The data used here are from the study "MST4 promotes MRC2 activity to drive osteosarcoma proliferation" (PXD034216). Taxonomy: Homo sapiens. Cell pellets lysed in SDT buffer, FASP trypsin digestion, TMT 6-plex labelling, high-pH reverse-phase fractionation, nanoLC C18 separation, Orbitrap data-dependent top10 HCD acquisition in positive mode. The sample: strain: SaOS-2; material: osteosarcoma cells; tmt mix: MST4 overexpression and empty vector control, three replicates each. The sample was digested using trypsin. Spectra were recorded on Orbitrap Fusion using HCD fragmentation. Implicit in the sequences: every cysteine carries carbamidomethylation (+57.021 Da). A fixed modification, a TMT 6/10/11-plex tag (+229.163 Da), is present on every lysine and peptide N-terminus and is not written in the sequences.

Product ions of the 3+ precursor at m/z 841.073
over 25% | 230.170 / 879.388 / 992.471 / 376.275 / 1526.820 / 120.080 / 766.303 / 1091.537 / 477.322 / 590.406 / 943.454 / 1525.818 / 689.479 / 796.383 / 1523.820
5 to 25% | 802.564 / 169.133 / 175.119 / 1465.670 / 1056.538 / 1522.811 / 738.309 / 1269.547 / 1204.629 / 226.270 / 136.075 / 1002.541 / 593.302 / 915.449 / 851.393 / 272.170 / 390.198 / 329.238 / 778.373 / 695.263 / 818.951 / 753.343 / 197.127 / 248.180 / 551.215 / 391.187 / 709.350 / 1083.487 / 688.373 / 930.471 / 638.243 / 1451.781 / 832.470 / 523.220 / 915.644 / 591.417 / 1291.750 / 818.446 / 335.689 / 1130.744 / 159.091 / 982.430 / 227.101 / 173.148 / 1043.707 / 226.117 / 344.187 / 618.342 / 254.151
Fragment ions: y1 175.119 | y5 593.302 | y8 982.430 | y9 1083.487 | y11 1269.547 | y13 1465.670 | b1 329.238 | b4 709.350 | b5 796.383 | b6 943.454 | b7 1056.538 | b5-H2O 778.373 | PVG internal 254.151 | F immonium 120.080 | Y immonium 136.075 | cleaved tag 230.170
Suggested sequence: VYGCSFLPVGETTQCPSYAR (confidence 99%)
Mods: only the fixed ones
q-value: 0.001
Protein match: WD repeat-containing protein 81 (WDR81, Q562E7)
Measured neutral mass: 2520.197 Da